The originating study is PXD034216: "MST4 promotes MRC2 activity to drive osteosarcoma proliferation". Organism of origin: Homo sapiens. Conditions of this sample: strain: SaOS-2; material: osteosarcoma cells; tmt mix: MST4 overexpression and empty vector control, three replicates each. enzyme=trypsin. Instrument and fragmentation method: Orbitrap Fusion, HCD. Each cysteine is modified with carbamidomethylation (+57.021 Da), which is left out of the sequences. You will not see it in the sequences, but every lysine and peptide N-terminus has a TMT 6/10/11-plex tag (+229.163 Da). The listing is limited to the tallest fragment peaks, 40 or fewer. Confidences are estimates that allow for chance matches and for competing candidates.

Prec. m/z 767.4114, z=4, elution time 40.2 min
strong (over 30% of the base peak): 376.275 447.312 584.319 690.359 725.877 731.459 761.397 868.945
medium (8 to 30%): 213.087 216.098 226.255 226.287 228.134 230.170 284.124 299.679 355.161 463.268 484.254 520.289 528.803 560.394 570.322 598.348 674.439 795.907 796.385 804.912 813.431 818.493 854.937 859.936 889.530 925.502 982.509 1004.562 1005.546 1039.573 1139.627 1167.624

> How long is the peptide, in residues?
It has 25 residues.

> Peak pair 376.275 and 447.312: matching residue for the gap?
Peak-to-peak difference 71.037; matches alanine (A), residue mass 71.037.

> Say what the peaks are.
376.275 [y1]; 447.312 [y2]; 560.394 [y3]; 674.439 [y4]; 731.459 [y5]; 818.493 [y6]; 889.530 [y7]; 1004.562 [y8]; 598.348 [b3]; 299.679 [b3^2]; 463.268 [b6^2]; 1039.573 [b7]; 520.289 [b7^2]; 1167.624 [b8]; 584.319 [b8^2]; 690.359 [b10^2]; 725.877 [b11^2]; 761.397 [b12^2]; 804.912 [b13^2]; 868.945 [b14^2]; 982.509 [b16^2]; 795.907 [b13-H2O^2]; 859.936 [b14-H2O^2]; 213.087 [int(PD)]; 216.098 [int(SQ)]; 228.134 [int(LN)]; 284.124 [int(PDA)]; 355.161 [int(PDAA)]; 230.170 [intact tag]

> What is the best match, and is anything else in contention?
{"RPDVVENQPDAASQLNVDASGNLAK": "99%"}

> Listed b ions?
b3, b6, b7, b8, b10, b11, b12, b13, b14 and b16.

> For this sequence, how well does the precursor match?
Theoretical m/z 767.4110; mass error +0.6 ppm.

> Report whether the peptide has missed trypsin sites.
There are none.

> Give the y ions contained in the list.
y1, y2, y3, y4, y5, y6, y7 and y8.